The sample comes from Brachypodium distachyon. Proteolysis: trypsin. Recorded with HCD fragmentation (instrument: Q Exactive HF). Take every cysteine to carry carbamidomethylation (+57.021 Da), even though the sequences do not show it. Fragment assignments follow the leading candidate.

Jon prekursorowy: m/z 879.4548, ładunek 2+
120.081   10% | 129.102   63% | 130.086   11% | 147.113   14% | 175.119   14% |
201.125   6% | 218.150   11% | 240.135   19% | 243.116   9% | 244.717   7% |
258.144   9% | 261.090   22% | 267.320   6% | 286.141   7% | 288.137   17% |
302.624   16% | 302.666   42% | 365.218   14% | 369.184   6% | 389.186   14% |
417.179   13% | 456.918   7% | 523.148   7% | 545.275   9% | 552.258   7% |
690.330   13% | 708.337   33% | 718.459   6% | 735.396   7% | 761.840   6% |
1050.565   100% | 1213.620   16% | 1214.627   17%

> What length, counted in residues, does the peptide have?
15 residues.

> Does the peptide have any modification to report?
No, there is none to report.

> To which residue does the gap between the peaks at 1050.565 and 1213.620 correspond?
For a gap of 163.055, the match is tyrosine (Y), with residue mass 163.063.

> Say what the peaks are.
F immonium	120.081
a(2)	129.102
y(1)-NH3	130.086
y(1)	147.113
y(2)-NH3	201.125
y(2)	218.150
int. EK-H2O	240.135
int. EK	258.144
int. ME	261.090
b(3)	288.137
y(3)	365.218
a(4)	389.186
b(4)	417.179
b(5)	545.275
b(6)-H2O	690.330
b(6)	708.337
y(9)	1050.565
y(10)	1213.620
y(10) M+1	1214.627

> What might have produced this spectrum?
#1 GVMEKYPPYQSIFAK, secure, 99%

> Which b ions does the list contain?
b3, b4, b5 and b6.

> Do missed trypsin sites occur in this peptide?
Missed after K5; count 1.

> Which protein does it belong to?
V-type proton ATPase subunit (LOC100827887, I1HNY4), residues 266 to 280.